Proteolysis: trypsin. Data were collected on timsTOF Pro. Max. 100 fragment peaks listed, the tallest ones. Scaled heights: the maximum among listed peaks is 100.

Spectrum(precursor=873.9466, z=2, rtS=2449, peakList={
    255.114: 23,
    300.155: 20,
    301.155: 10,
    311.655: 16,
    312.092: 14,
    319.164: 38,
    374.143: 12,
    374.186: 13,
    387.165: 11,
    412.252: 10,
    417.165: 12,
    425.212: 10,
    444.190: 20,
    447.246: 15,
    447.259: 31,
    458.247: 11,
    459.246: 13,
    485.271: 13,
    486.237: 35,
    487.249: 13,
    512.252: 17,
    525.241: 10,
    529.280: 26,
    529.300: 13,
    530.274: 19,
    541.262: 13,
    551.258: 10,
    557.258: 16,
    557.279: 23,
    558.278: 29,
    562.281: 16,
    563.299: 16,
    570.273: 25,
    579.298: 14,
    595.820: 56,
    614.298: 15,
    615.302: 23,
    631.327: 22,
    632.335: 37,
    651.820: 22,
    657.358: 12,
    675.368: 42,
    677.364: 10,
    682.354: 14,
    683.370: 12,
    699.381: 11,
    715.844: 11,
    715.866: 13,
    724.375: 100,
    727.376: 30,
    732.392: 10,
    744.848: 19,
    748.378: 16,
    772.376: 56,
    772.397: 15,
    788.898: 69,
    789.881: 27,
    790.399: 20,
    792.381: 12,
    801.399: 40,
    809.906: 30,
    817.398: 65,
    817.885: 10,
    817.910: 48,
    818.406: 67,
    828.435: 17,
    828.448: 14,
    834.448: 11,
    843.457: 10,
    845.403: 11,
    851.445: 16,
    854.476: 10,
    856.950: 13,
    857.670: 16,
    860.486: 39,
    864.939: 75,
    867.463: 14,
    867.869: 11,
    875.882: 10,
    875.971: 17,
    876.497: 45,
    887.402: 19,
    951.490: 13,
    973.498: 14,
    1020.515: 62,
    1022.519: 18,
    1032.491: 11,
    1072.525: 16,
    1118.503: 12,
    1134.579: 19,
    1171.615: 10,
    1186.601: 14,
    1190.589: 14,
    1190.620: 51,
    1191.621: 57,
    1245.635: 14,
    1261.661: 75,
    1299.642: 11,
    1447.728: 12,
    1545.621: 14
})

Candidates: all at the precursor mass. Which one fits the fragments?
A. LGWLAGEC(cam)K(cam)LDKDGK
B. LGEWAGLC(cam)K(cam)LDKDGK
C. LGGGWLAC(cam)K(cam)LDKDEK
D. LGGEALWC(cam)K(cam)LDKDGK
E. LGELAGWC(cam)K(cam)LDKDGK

Answer: B (LGEWAGLC(cam)K(cam)LDKDGK). Matched b and y ions: 12 for A, 22 for B, 2 for C, 12 for D and 15 for E.

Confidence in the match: fairly high
Peak annotations: 300.16 -> b_3, 301.16 -> y_3-H2O, 319.16 -> y_3, 387.17 -> internal EWA, 444.19 -> internal GEWA, 447.26 -> y_4, 486.24 -> b_4, 529.28 -> a_5, 557.28 -> b_5, 562.28 -> y_5, 595.82 -> y_10^2, 614.30 -> b_6, 631.33 -> y_11^2, 657.36 -> y_6-H2O, 675.37 -> y_6, 699.38 -> a_7, 715.87 -> y_12-NH3^2, 724.38 -> y_12^2, 727.38 -> b_7, 772.38 -> b_13^2, 788.90 -> y_13^2, 792.38 -> b_14-NH3^2, 817.40 -> y_14^2, 843.46 -> y_7-NH3, 860.49 -> y_7, 864.94 -> precursor-H2O^2, 887.40 -> b_8, 1020.52 -> y_8, 1072.53 -> b_9, 1190.62 -> y_10, 1191.62 -> y_10 iso1, 1261.66 -> y_11, 1447.73 -> y_12